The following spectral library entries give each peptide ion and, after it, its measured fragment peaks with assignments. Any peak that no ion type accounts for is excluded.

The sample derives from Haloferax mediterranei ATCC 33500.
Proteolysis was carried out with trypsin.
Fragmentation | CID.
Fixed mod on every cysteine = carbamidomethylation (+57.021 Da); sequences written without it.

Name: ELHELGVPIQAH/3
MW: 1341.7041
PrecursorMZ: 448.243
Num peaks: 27
70.065 494 Imm-P
72.081 999 Imm-V
84.044 69 Imm-E-H2O
86.096 453 Imm-L/I
102.055 31 a1
110.071 84 Imm-H
156.077 107 y1
183.148 249 internal PI-CO
211.143 75 internal PI
227.114 92 y2
267.111 56 internal HE
283.159 947 y5(2+)
331.169 69 b6-H2O(2+)
332.693 51 y6(2+)
337.160 98 y3-H2O
338.141 90 y3-NH3
339.202 139 internal PIQ
355.173 168 y3
362.183 57 b3-H2O
380.189 92 b3
468.256 107 y4
491.223 31 b4-H2O
565.307 485 y5
661.322 117 b6-H2O
679.335 410 b6
750.410 53 a7
778.408 208 b7
Posterior probability: 0.99

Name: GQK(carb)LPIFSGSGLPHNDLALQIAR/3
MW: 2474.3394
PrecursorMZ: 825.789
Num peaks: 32
70.065 79 Imm-P
86.095 144 Imm-L/I
169.060 74 b2-NH3
175.121 35 y1
183.149 42 internal LP-CO
186.089 146 b2
211.144 78 internal LP
235.109 30 internal FS
246.155 23 y2
340.160 212 b3-NH3
357.190 802 b3
453.249 141 b4-NH3
470.274 387 b4
477.255 20 b9-H2O(2+)
487.297 57 y4
575.827 34 y10(2+)
600.382 22 y5
624.351 40 y11(2+)
624.847 56 y11(2+) iso1
680.419 34 b6
764.092 22 y21(3+)
764.422 35 y21(3+) iso1
781.434 42 y15(2+)
784.502 25 y7
898.479 120 y17(2+)
955.005 32 y18(2+)
994.538 33 y19-H2O(2+)
1003.546 999 y19(2+)
1013.569 33 y9
1060.092 211 y20(2+)
1145.651 56 y21(2+)
1247.691 107 y11
Posterior probability: 0.90